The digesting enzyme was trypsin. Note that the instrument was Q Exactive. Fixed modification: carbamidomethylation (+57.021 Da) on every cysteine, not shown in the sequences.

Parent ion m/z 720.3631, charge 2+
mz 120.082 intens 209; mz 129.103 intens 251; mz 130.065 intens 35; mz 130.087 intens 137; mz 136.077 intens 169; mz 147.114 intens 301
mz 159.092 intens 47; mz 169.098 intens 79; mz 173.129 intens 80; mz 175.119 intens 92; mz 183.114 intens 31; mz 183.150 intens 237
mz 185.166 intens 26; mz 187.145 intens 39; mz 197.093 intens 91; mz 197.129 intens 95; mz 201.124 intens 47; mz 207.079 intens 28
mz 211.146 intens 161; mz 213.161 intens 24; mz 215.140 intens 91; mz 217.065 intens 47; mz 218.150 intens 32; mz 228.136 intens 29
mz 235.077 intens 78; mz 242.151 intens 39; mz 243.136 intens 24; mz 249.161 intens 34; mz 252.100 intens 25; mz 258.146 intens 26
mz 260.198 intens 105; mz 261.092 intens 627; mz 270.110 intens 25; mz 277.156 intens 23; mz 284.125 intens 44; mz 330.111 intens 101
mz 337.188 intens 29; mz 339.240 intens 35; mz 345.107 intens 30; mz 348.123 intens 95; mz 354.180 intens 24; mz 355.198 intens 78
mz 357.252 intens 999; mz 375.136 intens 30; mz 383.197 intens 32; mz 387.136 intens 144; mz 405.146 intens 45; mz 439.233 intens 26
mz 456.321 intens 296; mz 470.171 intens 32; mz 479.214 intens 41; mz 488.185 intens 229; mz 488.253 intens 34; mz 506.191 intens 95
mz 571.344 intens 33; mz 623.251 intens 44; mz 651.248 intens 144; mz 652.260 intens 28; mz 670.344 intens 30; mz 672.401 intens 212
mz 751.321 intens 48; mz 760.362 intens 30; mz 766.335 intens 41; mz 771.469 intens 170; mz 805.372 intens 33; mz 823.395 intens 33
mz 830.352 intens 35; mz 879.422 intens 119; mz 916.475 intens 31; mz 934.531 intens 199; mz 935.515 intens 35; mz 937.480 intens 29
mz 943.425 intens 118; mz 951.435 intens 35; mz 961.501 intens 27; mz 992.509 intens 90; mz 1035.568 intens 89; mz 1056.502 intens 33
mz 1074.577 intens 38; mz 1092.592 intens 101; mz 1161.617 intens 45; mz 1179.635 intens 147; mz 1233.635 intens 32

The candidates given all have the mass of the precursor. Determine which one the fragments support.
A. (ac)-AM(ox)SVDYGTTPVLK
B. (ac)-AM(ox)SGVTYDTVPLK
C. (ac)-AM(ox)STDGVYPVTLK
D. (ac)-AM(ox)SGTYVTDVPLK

Which one? D, (ac)-AM(ox)SGTYVTDVPLK. b and y ions with a match: 7 for A, 11 for B, 6 for C and 15 for D.

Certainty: very strong, 99%
Marked peaks:
| m/z | ion |
|---|---|
| 129.103 | y1-H2O |
| 130.087 | y1-NH3 |
| 136.077 | imm(Y) |
| 147.114 | y1 |
| 173.129 | int(VT-CO) |
| 183.114 | int(VT-H2O) |
| 183.150 | int(PL-CO) |
| 197.093 | b2-CH4SO |
| 197.129 | int(VP) |
| 201.124 | int(VT) |
| 207.079 | int(M(ox)S-CO) |
| 211.146 | int(PL) |
| 217.065 | int(M(ox)S-H2O) |
| 235.077 | int(M(ox)S) |
| 260.198 | y2 |
| 261.092 | b2 |
| 284.125 | b3-CH4SO |
| 330.111 | b3-H2O |
| 339.240 | y3-H2O |
| 348.123 | b3 |
| 357.252 | y3 |
| 387.136 | b4-H2O |
| 405.146 | b4 |
| 456.321 | y4 |
| 479.214 | int(YVTD) |
| 488.185 | b5-H2O |
| 506.191 | b5 |
| 571.344 | y5 |
| 651.248 | b6-H2O |
| 672.401 | y6 |
| 771.469 | y7 |
| 805.372 | b8-CH4SO |
| 934.531 | y8 |
| 1035.568 | y9 |
| 1074.577 | y10-H2O |
| 1092.592 | y10 |
| 1161.617 | y11-H2O |
| 1179.635 | y11 |